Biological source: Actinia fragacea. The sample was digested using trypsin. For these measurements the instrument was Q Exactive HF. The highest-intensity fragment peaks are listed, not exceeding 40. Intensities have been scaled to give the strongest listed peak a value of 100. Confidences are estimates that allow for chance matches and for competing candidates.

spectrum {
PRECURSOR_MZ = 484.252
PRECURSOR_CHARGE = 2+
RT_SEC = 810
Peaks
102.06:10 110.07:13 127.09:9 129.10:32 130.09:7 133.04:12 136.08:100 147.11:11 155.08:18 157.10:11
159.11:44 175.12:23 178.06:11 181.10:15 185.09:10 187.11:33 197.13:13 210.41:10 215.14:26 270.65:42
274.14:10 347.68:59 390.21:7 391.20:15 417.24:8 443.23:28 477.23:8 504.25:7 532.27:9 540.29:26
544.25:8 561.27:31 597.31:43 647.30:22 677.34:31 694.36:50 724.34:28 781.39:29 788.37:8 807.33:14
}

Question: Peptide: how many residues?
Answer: Peptide length = 10 residues.

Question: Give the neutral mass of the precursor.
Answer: Evaluating 2 × (m/z − 1.00728) gives 966.489 Da.

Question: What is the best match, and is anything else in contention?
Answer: SVSPGPPGNR (prob. 99%)

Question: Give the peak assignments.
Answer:
127.09: int(PG-CO)
155.08: int(PG)
157.10: int(SP-CO)
159.11: a2
175.12: y1
185.09: int(SP)
187.11: b2
270.65: y5(2+)
274.14: b3
347.68: y7(2+)
391.20: y8(2+)
443.23: y4
540.29: y5
597.31: y6
694.36: y7
781.39: y8

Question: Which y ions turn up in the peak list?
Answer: y1, y4, y5, y6, y7 and y8.

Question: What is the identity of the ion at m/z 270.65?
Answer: m/z 270.65 is assigned as y5(2+), that is, the last 5 residues (PPGNR), charge 2+.